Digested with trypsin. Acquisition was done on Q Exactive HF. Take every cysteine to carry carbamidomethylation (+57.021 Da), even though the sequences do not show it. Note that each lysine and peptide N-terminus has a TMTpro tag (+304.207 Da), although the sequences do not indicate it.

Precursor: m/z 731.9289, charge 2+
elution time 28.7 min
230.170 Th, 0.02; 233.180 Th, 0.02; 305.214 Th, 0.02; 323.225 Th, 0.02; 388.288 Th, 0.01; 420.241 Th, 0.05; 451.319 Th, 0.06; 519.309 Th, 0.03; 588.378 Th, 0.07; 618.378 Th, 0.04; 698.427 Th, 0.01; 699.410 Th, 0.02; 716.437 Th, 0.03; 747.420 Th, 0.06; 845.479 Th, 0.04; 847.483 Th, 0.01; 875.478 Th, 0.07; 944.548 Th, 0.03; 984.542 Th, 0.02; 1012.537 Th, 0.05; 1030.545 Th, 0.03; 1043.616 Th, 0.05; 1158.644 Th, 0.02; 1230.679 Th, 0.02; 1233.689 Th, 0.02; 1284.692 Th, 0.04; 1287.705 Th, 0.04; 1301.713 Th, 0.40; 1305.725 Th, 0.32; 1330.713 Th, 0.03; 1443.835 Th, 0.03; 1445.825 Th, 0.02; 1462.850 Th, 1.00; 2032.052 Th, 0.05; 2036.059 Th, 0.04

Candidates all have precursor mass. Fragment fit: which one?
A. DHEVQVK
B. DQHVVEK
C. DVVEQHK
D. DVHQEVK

Choice C (DVVEQHK).

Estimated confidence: 0.99
Peak labels:
  305.21 whole tag
  420.24 b1
  451.32 y1
  519.31 b2
  588.38 y2
  618.38 b3
  698.43 y3-18
  699.41 y3-17
  716.44 y3
  747.42 b4
  845.48 y4
  847.48 a5
  875.48 b5
  944.55 y5
  984.54 a6
  1012.54 b6
  1043.62 y6
  1462.85 parent